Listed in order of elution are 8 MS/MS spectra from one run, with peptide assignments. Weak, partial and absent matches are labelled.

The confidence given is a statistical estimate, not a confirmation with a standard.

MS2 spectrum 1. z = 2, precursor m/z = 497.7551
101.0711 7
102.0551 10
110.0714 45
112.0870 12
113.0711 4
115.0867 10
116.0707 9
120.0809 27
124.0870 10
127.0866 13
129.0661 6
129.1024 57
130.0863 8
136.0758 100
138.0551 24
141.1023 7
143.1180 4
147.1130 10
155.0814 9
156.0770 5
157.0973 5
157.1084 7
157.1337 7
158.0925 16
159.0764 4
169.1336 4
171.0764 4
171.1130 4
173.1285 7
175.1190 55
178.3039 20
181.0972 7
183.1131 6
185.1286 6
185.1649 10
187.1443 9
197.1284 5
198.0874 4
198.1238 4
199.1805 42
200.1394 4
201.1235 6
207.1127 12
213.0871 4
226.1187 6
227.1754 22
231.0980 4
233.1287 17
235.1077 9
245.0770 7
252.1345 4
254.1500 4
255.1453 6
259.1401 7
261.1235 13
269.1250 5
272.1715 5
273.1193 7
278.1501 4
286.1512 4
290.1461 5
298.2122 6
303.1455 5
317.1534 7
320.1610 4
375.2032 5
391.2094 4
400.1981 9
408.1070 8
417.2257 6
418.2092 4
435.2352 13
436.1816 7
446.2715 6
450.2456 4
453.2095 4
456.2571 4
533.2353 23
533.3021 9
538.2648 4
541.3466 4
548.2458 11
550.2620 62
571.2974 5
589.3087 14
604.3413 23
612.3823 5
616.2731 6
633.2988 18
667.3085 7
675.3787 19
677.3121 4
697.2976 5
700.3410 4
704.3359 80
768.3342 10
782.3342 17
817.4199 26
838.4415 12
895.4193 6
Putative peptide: ILAM(+15.99)PYRD
P(correct): 0.99
Explained intensity: 36%
Bond coverage: 5 of 7
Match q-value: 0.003
Specificity: one end was not made by the enzyme
Labelled peaks:
m/z 136.0758: Y immonium
m/z 704.3359: y6-CH4SO+
m/z 550.2620: y4+
m/z 199.1805: a2+
m/z 817.4199: y7-CH4SO+
m/z 533.2353: y4-NH3+
m/z 227.1754: b2+
m/z 633.2988: y5-CH4SO+
m/z 112.0870: R-NH3 immonium
m/z 768.3342: y6+
m/z 273.1193: y2-NH3+
m/z 436.1816: y3-NH3+
m/z 298.2122: b3+
m/z 417.2257: int(PYR)
m/z 290.1461: y2+
m/z 697.2976: y5+
m/z 453.2095: y3+

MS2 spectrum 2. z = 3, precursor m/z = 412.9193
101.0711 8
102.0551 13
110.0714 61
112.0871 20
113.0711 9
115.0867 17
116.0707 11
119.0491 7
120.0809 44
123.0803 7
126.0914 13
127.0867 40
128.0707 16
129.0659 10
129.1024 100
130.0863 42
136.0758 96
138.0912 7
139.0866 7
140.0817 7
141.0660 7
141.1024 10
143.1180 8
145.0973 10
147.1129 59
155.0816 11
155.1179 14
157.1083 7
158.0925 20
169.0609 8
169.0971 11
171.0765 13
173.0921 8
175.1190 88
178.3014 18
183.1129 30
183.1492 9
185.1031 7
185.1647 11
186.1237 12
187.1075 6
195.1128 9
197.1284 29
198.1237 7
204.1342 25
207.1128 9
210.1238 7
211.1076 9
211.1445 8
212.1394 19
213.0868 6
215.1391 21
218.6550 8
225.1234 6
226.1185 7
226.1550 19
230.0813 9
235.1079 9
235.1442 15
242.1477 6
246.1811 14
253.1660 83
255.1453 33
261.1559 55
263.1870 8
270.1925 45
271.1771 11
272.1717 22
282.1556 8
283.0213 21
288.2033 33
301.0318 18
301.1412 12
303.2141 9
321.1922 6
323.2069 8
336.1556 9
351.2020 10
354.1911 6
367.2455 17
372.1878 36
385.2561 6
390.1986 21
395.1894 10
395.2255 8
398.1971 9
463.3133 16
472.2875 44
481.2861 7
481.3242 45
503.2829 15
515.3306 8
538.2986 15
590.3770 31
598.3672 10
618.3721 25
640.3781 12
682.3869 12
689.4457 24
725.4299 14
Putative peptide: no peptide assigned

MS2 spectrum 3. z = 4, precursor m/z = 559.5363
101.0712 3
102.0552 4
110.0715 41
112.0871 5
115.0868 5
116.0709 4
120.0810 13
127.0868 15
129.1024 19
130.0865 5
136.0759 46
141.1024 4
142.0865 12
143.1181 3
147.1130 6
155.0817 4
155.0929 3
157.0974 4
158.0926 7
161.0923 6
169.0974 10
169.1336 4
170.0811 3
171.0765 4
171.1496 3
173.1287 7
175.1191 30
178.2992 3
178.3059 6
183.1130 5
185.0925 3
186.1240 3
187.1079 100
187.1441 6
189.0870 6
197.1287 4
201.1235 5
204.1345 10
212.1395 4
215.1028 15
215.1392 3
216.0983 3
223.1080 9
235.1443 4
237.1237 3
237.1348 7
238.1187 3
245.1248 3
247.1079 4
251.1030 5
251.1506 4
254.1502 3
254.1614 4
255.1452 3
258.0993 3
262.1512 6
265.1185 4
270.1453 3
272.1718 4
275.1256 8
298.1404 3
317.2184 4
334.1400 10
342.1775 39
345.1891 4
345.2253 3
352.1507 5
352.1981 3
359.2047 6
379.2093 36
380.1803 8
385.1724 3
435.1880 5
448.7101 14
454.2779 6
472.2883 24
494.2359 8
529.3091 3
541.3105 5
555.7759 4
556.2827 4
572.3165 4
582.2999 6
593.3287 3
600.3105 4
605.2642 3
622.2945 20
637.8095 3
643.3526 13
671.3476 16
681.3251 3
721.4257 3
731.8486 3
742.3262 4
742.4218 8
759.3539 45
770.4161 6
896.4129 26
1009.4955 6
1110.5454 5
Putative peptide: TSRPGTAVVYDNDHKFELGK picked at isotope +1
P(correct): 0.99
Explained intensity: 38%
Bond coverage: 10 of 19
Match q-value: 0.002
Labelled peaks:
m/z 187.1079: y2-NH3+
m/z 136.0759: Y immonium
m/z 110.0715: H immonium
m/z 129.1024: y1-H2O+
m/z 671.3476: b7+
m/z 120.0810: F immonium
m/z 643.3526: a7+
m/z 204.1345: y2+
m/z 742.4218: a8+
m/z 147.1130: y1+
m/z 161.0923: a2+
m/z 189.0870: b2+
m/z 582.2999: b6-H2O+
m/z 770.4161: b8+
m/z 130.0865: y1-NH3+
m/z 112.0871: R-NH3 immonium
m/z 171.0765: b2-H2O+
m/z 600.3105: b6+
m/z 572.3165: a6+
m/z 102.0552: E immonium
m/z 345.1891: b3+
m/z 317.2184: y3+
m/z 593.3287: y5+
m/z 186.1240: y2-H2O+
m/z 721.4257: y6+

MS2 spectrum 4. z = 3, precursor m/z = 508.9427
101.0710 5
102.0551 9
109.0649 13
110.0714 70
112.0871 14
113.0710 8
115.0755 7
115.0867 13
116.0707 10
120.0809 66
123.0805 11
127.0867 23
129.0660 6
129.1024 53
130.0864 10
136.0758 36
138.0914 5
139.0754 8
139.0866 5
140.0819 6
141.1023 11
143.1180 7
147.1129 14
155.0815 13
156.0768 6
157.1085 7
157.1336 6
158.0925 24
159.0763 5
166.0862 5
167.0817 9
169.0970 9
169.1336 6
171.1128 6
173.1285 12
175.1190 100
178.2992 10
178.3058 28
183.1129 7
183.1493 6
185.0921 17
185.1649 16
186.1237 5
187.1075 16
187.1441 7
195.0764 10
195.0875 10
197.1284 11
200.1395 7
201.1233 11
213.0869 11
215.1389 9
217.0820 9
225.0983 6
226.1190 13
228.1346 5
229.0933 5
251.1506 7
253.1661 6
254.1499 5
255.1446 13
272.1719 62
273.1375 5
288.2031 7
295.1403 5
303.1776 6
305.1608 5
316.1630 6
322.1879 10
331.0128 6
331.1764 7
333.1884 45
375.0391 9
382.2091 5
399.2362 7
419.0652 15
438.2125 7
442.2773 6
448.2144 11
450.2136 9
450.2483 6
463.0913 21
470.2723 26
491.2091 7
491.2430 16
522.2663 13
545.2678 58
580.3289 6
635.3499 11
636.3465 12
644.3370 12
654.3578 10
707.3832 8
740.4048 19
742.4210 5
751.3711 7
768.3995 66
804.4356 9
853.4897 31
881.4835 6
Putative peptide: RLEAPSNIVPDSAR
P(correct): 0.99
Explained intensity: 35%
Bond coverage: 9 of 13
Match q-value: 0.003
Specificity: one end was not made by the enzyme
Labelled peaks:
m/z 175.1190: y1+
m/z 768.3995: b7+
m/z 545.2678: y5+
m/z 333.1884: y3+
m/z 853.4897: a8+
m/z 470.2723: b4+
m/z 158.0925: y1-NH3+
m/z 127.0867: b2-NH3++
m/z 740.4048: a7+
m/z 112.0871: R-NH3 immonium
m/z 644.3370: y6+
m/z 636.3465: b6-H2O+
m/z 448.2144: y4+
m/z 654.3578: b6+
m/z 102.0551: E immonium
m/z 399.2362: b3+
m/z 751.3711: b7-NH3+
m/z 157.1085: y1-H2O+
m/z 881.4835: b8+
m/z 442.2773: a4+
m/z 253.1661: b2-NH3+
m/z 316.1630: y3-NH3+
m/z 273.1375: y5++
m/z 382.2091: b3-NH3+

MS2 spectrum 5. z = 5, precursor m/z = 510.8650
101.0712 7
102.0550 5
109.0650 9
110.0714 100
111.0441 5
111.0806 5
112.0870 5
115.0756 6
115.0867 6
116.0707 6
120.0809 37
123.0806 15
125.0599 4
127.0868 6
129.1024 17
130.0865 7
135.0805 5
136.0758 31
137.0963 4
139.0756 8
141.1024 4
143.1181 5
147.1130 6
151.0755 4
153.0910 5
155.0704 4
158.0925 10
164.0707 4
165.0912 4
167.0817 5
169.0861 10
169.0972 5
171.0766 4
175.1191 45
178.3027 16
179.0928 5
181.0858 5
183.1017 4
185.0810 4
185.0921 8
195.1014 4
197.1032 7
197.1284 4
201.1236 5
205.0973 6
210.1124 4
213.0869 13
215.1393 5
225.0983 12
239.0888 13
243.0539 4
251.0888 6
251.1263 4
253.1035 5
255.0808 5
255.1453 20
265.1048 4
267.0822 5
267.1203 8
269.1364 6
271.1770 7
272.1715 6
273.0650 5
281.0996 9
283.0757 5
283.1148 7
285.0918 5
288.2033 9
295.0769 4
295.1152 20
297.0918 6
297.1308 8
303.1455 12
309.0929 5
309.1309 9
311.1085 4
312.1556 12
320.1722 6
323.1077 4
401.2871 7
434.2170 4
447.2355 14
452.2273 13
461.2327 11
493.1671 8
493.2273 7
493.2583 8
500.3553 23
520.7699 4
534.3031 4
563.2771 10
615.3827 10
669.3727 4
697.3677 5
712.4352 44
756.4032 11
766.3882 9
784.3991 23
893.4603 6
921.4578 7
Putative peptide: YRITYSHFGASQTTSHPDVIIR picked at isotope +1
P(correct): 0.99
Explained intensity: 55%
Bond coverage: 12 of 21
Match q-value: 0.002
Labelled peaks:
m/z 110.0714: H immonium
m/z 175.1191: y1+
m/z 712.4352: y6+
m/z 120.0809: F immonium
m/z 136.0758: Y immonium
m/z 500.3553: y4+
m/z 784.3991: b6+
m/z 213.0869: int(PD)
m/z 452.2273: b7-H2O++
m/z 312.1556: int(PDV)
m/z 303.1455: b2-NH3+
m/z 225.0983: int(SH)
m/z 756.4032: a6+
m/z 461.2327: b7++
m/z 563.2771: b9++
m/z 158.0925: y1-NH3+
m/z 615.3827: y5+
m/z 288.2033: y2+
m/z 766.3882: b6-H2O+
m/z 185.0921: int(PD-CO)
m/z 401.2871: y3+
m/z 921.4578: b7+
m/z 271.1770: y2-NH3+
m/z 197.1032: int(SH-CO)
m/z 101.0712: Q immonium
m/z 893.4603: a7+
m/z 320.1722: b2+
m/z 205.0973: int(FG)
m/z 697.3677: b5+
m/z 215.1393: int(IT)
m/z 112.0870: R-NH3 immonium
m/z 197.1284: int(IT-H2O)
m/z 534.3031: b4+
m/z 669.3727: a5+

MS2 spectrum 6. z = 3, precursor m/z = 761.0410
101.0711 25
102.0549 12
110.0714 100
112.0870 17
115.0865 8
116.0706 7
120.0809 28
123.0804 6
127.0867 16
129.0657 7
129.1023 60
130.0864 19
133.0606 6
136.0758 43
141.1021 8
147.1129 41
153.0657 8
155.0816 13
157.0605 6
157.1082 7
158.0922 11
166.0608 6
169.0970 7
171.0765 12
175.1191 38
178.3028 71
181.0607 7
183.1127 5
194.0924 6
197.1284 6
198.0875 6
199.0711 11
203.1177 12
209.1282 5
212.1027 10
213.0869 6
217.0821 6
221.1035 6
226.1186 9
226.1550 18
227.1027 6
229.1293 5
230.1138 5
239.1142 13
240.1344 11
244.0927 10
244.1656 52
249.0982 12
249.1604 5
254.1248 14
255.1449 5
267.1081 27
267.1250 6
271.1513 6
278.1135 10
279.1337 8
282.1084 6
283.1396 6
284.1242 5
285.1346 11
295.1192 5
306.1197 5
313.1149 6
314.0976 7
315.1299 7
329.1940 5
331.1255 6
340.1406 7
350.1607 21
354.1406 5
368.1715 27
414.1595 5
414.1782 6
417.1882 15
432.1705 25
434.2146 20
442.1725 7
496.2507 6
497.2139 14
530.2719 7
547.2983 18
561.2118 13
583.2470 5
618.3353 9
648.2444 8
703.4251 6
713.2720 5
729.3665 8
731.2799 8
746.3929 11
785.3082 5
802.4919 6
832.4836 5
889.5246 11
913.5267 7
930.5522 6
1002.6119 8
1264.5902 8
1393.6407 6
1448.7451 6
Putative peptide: M(+15.99)FHESTQSDQALYNRLVPK picked at isotope +1
P(correct): 0.85
Explained intensity: 47%
Bond coverage: 7 of 18
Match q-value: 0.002
Labelled peaks:
m/z 110.0714: H immonium
m/z 129.1023: y1-H2O+
m/z 244.1656: y2+
m/z 136.0758: Y immonium
m/z 147.1129: y1+
m/z 120.0809: F immonium
m/z 368.1715: b3-CH4SO+
m/z 101.0711: Q immonium
m/z 432.1705: b3+
m/z 434.2146: int(YNR)
m/z 130.0864: y1-NH3+
m/z 226.1550: y2-H2O+
m/z 547.2983: int(LYNR)
m/z 112.0870: R-NH3 immonium
m/z 497.2139: b4-CH4SO+
m/z 561.2118: b4+
m/z 102.0549: E immonium
m/z 889.5246: y7+
m/z 648.2444: b5+
m/z 1002.6119: y8+
m/z 731.2799: b6-H2O+
m/z 315.1299: int(DQA)
m/z 414.1782: int(FHE)
m/z 313.1149: int(QSD-H2O)
m/z 331.1255: int(QSD)
m/z 414.1595: b3-H2O+
m/z 354.1406: int(HES)

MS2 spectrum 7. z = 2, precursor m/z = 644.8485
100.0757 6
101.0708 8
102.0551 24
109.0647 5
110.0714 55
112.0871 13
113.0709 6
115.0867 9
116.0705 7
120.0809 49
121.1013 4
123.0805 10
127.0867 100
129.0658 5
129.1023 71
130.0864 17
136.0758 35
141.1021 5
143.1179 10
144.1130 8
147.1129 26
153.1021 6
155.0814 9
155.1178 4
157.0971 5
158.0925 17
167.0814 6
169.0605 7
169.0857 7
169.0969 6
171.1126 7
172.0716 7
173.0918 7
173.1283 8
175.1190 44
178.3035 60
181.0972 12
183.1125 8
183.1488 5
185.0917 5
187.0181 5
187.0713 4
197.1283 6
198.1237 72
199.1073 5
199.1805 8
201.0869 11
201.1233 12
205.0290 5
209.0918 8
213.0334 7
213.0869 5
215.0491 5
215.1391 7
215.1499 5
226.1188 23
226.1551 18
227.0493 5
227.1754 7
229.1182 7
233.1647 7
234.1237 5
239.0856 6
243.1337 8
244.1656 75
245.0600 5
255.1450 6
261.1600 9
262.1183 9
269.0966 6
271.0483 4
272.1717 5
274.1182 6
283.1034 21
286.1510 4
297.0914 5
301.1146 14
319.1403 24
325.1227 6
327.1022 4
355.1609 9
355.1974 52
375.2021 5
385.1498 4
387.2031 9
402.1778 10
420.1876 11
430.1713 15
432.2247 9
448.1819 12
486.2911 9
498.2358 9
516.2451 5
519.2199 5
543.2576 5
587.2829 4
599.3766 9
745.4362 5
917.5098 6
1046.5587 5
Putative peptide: K(+43.01)AEGNFIIEPK
P(correct): 0.90
Explained intensity: 37%
Bond coverage: 7 of 10
Labelled peaks:
m/z 244.1656: y2+
m/z 129.1023: y1-H2O+
m/z 355.1974: y3-H2O+
m/z 120.0809: F immonium
m/z 147.1129: y1+
m/z 102.0551: E immonium
m/z 319.1403: int(GNF)
m/z 226.1188: b2-NH3+
m/z 283.1034: int(EGN-H2O)
m/z 226.1551: y2-H2O+
m/z 130.0864: y1-NH3+
m/z 301.1146: int(EGN)
m/z 448.1819: int(EGNF)
m/z 599.3766: y5+
m/z 432.2247: int(GNFI)
m/z 486.2911: y4+
m/z 355.1609: b3-NH3+
m/z 144.1130: a1+
m/z 917.5098: y8+
m/z 215.1499: a2+
m/z 1046.5587: y9+
m/z 375.2021: int(NFI)
m/z 543.2576: b5+

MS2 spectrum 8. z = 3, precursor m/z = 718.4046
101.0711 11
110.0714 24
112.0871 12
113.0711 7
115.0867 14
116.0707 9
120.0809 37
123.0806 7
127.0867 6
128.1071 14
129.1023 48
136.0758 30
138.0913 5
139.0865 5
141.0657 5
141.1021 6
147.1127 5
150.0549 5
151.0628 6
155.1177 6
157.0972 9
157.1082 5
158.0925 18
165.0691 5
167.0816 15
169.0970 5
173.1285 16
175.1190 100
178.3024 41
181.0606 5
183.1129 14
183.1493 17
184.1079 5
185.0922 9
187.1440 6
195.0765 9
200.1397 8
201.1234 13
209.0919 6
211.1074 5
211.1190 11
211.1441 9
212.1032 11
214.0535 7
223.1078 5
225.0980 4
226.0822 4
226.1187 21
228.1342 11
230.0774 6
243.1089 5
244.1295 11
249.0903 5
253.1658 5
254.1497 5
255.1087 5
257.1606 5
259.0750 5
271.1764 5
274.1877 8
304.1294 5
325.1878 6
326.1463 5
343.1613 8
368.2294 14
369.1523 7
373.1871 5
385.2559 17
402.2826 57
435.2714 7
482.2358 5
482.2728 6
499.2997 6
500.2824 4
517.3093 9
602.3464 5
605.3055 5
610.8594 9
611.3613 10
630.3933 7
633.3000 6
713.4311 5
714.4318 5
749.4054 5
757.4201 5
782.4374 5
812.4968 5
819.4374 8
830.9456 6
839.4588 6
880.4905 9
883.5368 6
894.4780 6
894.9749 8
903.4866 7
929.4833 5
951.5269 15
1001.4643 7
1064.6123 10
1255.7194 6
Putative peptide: INDLRERPQFAVTLNPIR picked at isotope +1
P(correct): 0.99
Explained intensity: 29%
Bond coverage: 9 of 17
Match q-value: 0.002
Labelled peaks:
m/z 175.1190: y1+
m/z 120.0809: F immonium
m/z 158.0925: y1-NH3+
m/z 385.2559: y3+
m/z 368.2294: y3-NH3+
m/z 112.0871: R-NH3 immonium
m/z 101.0711: Q immonium
m/z 228.1342: b2+
m/z 343.1613: b3+
m/z 200.1397: a2+
m/z 883.5368: y8+
m/z 1255.7194: y11+
m/z 499.2997: y4+
m/z 482.2728: y4-NH3+
m/z 325.1878: int(LNP)
m/z 812.4968: y7+
m/z 157.1082: y1-H2O+
m/z 211.1074: b2-NH3+
m/z 714.4318: y6+ 13C
m/z 373.1871: int(PQF)
m/z 713.4311: y6+
m/z 271.1764: y2-NH3+

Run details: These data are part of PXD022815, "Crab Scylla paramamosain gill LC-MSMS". Biological source: Scylla paramamosain. The protein sample was treated with trypsin for digestion. The measurements used Orbitrap Fusion Lumos as the mass spectrometer and HCD for fragmentation.